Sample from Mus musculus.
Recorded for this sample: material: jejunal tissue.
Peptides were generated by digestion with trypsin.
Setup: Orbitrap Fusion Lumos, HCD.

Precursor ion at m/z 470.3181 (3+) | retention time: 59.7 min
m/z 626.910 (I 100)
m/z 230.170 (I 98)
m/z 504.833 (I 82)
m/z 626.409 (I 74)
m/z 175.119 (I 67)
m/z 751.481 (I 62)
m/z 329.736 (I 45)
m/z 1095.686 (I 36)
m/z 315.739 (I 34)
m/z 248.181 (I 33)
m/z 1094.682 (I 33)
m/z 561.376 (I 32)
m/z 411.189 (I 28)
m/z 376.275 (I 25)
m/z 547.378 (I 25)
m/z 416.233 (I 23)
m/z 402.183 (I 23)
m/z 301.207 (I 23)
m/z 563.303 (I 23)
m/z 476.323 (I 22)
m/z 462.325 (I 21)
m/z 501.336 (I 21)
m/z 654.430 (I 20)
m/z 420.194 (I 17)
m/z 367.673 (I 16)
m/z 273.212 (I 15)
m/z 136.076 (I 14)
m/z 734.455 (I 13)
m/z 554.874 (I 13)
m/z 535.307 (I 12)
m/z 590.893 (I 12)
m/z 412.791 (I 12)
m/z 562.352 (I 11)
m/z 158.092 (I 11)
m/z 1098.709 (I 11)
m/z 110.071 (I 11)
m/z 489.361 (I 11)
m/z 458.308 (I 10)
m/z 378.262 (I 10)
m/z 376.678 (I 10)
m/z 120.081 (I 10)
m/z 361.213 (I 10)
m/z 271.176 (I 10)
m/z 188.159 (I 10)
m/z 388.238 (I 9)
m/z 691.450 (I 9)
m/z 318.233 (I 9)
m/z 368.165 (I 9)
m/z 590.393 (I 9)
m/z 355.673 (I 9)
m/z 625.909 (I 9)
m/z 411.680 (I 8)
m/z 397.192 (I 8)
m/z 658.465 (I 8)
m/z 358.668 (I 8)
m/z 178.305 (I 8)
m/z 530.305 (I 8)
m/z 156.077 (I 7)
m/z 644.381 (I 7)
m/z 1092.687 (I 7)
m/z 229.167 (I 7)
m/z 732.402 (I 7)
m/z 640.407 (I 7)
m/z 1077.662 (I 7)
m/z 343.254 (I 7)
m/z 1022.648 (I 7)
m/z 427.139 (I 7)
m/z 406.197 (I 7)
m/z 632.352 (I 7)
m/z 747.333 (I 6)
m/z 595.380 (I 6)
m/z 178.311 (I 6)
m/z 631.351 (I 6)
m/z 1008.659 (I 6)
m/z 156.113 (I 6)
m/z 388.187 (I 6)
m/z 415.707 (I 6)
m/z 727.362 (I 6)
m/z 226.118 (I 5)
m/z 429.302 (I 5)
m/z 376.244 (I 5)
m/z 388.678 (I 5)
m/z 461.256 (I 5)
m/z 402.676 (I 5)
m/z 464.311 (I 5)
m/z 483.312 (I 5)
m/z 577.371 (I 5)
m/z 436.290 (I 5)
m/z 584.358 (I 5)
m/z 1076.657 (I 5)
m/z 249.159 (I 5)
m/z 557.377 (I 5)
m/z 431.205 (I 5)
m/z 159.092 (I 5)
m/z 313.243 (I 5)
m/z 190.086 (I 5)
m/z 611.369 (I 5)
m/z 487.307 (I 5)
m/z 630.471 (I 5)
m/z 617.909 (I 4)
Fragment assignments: 230.170 [intact tag], 504.833 [b6^2+], 175.119 [y1], 751.481 [y7], 329.736 [b2^2+], 561.376 [b7^2+], 301.207 [b1], 476.323 [b5^2+], 654.430 [y6], 273.212 [a1], 734.455 [y7-NH3], 554.874 [y8^2+], 158.092 [y1-NH3], 458.308 [y4], 378.262 [b3^2+], 271.176 [y2-NH3], 658.465 [b2], 1008.659 [b6], 376.244 [y7^2+], 464.311 [precursor-H2O^3+], 577.371 [internal PPVGLL], 557.377 [y5], 630.471 [a2]
Likeliest peptide: [+229.1629]-AK[+229.1629]PPVGLLR
Confidence: 0.99
PTMs: a TMT 6/10/11-plex tag on the N-terminus and a TMT 6/10/11-plex tag on K2
Molecular formula: C60[13C]8H119N15[15N]2O14
Monoisotopic mass: 1407.9331 Da
Mass error: -0.5 ppm
Cleavages seen: 8 of 8
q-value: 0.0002
From protein: Pyrethroid hydrolase Ces2a (Ces2a, Q8QZR3)
Protein positions: 64-72
Observed mass: 1407.932 Da
Specificity: one end was not made by the enzyme